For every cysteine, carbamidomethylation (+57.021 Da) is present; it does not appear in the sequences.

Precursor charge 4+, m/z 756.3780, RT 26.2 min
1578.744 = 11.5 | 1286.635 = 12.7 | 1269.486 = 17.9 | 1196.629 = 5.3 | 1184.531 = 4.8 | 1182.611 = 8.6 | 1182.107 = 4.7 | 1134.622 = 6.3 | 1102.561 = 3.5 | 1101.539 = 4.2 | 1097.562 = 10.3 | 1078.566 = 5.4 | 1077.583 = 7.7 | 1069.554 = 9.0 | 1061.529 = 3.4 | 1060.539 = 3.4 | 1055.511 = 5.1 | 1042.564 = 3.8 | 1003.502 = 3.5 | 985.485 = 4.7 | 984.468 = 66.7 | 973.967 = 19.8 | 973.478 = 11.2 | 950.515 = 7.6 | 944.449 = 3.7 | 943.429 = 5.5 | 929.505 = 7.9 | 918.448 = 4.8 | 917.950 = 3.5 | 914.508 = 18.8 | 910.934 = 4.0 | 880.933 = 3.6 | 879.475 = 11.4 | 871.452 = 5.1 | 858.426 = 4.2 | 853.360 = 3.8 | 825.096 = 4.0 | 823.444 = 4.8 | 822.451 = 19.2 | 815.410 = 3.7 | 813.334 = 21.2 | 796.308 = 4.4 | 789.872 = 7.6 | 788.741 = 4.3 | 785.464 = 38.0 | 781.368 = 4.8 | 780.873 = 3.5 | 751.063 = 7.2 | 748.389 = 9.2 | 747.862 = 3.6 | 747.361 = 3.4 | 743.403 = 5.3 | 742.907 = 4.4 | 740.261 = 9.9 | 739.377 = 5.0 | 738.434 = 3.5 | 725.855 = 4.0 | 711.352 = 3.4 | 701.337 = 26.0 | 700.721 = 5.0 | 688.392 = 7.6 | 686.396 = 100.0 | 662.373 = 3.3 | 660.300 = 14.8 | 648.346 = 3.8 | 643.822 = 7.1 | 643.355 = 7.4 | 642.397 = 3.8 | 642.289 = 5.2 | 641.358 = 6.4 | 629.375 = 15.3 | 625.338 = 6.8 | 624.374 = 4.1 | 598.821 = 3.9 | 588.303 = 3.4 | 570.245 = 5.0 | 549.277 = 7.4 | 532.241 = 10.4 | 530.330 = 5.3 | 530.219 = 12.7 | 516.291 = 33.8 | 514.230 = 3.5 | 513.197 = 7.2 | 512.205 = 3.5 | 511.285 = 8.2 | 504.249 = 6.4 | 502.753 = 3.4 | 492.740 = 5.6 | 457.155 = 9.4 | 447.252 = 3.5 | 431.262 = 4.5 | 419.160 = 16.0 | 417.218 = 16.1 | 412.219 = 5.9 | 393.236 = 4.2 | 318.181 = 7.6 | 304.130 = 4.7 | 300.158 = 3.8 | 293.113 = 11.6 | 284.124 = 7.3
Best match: TMADIQPEGPPPRPAAMGQYEVGIVNQR
Match probability: 99%
Alternative assignments: none
Modifications: none
Bonds covered: 14 of 27
Observed mass: 3021.483 Da
Order not fixed by the main ion series: T1-A3, P7-G9, P10-A16, G18-Q19, N26-R28
Fragment annotation: 686.396 [y6]; 785.464 [y7]; 516.291 [y4]; 914.508 [y8]; 417.218 [y3]; 419.160 [b4]; 629.375 [y5]; 660.300 [b6]; 973.478 [b19^2]; 532.241 [b5]; 1182.611 [y22^2 isotope]; 1077.583 [y9]; 284.124 [internal PEG]; 504.249 [a5]; 943.429 [b9]; 642.289 [b6-18]; 304.130 [b3]; 1182.107 [y22^2]; 393.236 [y7^2]; 300.158 [internal ADI]; 815.410 [b16^2]; 880.933 [b17^2]; 514.230 [b5-18]; 1060.539 [y9-17]
Probable co-eluting peptide: NAGSAEPGEPEDDLL (2+), giving 530.219 [b6]; 701.337 [y6]; 1184.531 [y11]; 1269.486 [b13]

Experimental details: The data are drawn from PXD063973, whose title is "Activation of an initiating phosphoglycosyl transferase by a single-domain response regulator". This sample is of Myxococcus xanthus DK 1622 origin. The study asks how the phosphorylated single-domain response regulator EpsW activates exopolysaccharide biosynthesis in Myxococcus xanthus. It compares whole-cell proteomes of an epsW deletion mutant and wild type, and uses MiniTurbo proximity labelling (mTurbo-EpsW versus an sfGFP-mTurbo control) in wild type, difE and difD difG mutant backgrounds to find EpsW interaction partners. For digestion, trypsin was used. MS instrument: Orbitrap Exploris 480 | fragmentation: HCD.